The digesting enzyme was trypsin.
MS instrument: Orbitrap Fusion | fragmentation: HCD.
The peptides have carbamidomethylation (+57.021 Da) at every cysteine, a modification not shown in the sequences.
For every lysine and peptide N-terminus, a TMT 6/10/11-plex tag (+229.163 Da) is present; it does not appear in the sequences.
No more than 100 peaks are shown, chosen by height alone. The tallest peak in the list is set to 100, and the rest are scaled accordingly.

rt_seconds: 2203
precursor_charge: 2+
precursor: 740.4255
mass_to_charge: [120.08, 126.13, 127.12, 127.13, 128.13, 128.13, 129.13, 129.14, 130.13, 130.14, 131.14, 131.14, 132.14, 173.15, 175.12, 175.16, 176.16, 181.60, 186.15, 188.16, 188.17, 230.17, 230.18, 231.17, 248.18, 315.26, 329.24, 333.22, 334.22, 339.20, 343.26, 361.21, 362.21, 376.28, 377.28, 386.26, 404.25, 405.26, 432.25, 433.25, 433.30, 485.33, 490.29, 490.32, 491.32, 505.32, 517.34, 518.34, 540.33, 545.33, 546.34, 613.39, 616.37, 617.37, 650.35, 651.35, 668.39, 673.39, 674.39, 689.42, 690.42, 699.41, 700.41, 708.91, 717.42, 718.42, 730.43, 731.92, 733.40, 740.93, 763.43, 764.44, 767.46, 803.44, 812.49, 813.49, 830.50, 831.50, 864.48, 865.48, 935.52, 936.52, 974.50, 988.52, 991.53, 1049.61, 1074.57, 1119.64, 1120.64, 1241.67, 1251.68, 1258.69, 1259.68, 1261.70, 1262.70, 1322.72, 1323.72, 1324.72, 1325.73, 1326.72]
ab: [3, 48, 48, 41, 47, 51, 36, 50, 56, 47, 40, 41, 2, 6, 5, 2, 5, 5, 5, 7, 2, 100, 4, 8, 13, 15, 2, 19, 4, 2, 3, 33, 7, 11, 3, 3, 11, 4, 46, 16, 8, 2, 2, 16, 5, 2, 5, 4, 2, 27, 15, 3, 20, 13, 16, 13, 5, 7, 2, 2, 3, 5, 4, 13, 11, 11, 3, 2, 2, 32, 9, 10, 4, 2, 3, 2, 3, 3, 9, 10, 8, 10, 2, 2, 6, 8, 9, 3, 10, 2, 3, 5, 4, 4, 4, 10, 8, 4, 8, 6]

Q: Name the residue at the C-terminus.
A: K = lysine.

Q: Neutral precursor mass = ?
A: With 1.00728 as the proton mass, (m/z − 1.00728) × 2 = 1478.836 Da.

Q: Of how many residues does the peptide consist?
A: Residues: 10.

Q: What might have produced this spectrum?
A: {"MALATLCGGK": 0.99}

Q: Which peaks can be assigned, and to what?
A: 126.13 reporter, 127.12 reporter, 127.13 reporter, 128.13 reporter, 128.13 reporter, 129.13 reporter, 129.14 reporter, 130.13 reporter, 130.14 reporter, 131.14 reporter, 131.14 reporter, 132.14 reporter M+1, 230.17 whole tag, 231.17 whole tag M+1, 333.22 a1, 334.22 a1 M+1, 361.21 b1, 362.21 b1 M+1, 376.28 y1, 377.28 y1 M+1, 404.25 a2, 405.26 a2 M+1, 432.25 b2, 433.25 b2 M+1, 433.30 y2, 490.32 y3, 491.32 y3 M+1, 517.34 a3, 545.33 b3, 546.34 b3 M+1, 616.37 b4, 617.37 b4 M+1, 650.35 y4, 651.35 y4 M+1, 689.42 a5, 699.41 b5-H2O, 700.41 b5-H2O M+1, 717.42 b5, 718.42 b5 M+1, 763.43 y5, 812.49 b6-H2O, 813.49 b6-H2O M+1, 830.50 b6, 831.50 b6 M+1, 864.48 y6, 935.52 y7, 1119.64 y9